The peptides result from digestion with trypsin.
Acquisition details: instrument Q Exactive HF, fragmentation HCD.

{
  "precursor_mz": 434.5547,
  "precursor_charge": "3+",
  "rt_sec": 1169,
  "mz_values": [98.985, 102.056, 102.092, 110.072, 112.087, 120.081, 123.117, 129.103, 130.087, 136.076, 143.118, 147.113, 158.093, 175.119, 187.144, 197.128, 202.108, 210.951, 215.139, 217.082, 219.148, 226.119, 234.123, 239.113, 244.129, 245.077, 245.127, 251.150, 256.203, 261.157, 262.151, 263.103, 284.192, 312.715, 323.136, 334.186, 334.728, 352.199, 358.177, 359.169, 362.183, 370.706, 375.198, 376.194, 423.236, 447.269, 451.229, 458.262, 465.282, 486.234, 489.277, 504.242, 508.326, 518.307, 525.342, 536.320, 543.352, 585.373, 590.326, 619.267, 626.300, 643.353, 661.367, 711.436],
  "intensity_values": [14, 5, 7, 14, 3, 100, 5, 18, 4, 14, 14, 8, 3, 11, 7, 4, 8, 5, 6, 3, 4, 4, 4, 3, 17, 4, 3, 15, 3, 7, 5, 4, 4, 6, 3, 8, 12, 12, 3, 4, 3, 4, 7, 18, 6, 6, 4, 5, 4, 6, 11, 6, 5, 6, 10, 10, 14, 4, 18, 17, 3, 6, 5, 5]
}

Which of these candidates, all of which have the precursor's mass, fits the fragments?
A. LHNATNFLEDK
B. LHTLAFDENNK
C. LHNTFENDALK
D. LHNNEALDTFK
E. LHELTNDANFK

Answer B: LHTLAFDENNK. A count of matched b and y ions gives 2 for A, 9 for B, 2 for C, 2 for D and 2 for E.

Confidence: very high, 99%
Fragment annotation:
102.056  immonium E
110.072  immonium H
120.081  immonium F
129.103  y1-H2O+
130.087  y1-NH3+
147.113  y1+
187.144  internal-TL-CO
197.128  internal-TL-H2O
215.139  internal-TL
217.082  internal-DE-CO
239.113  internal-HT
244.129  y2-NH3+
245.077  internal-DE
251.150  b2+
261.157  y2+
263.103  internal-FD
334.186  b3-H2O+
352.199  b3+
358.177  y3-NH3+
375.198  y3+
423.236  internal-HTLA
447.269  b4-H2O+
465.282  b4+
486.234  y4-H2O+
504.242  y4+
508.326  a5+
518.307  b5-H2O+
536.320  b5+
619.267  y5+